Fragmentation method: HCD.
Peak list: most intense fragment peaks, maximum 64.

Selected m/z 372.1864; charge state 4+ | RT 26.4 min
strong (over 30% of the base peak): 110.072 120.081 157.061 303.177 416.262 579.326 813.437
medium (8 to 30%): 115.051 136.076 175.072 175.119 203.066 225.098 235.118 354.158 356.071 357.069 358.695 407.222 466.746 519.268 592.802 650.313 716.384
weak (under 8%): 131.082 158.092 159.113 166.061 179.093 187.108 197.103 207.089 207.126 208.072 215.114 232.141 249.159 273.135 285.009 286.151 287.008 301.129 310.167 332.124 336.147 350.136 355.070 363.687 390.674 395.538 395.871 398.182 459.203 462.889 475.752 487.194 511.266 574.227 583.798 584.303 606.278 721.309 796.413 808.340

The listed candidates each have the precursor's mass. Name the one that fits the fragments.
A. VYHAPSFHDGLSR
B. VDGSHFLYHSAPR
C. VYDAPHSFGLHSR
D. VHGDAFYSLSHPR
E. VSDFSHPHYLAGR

Answer: E
How many b and y ions does each candidate match? 2 for A, 2 for B, 6 for C, 2 for D and 16 for E.

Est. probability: 99%
Peaks accounted for: 175.12 y_1; 232.14 y_2; 303.18 y_3; 416.26 y_4; 579.33 y_5; 716.38 y_6; 358.70 y_6^2; 813.44 y_7; 407.22 y_7^2; 475.75 y_8^2; 519.27 y_9^2; 592.80 y_10^2; 395.54 y_10^3; 650.31 y_11^2; 462.89 y_12^3; 187.11 b_2; 158.09 y_1-17; 215.11 y_2-17; 286.15 y_3-17; 796.41 y_7-17; 583.80 y_10-18^2; 159.11 a_2; 175.07 int SD-28; 197.10 int SH-28; 203.07 int SD; 207.09 int SH-18; 207.13 int HP-28; 225.10 int SH; 235.12 int HP; 273.14 int HY-28; 301.13 int HY; 332.12 int SDF-18; 350.14 int SDF; 398.18 int PHY; 487.19 int DFSH; 511.27 int PHYL; 110.07 immonium H; 120.08 immonium F; 136.08 immonium Y; 395.87 y_10^3 13C; 584.30 y_10-18^2 13C